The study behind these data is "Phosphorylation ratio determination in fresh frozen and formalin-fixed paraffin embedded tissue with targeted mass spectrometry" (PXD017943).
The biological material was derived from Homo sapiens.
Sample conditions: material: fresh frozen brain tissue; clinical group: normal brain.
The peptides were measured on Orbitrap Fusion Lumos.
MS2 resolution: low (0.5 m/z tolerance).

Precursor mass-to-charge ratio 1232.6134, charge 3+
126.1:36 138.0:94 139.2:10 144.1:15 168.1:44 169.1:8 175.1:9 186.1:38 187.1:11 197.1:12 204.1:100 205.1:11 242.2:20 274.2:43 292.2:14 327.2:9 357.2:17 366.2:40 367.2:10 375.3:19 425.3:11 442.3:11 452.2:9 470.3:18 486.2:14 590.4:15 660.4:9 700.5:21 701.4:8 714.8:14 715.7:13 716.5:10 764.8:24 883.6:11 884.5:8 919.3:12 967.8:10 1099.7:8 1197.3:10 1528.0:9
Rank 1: not identified
Measured neutral mass: 3694.818 Da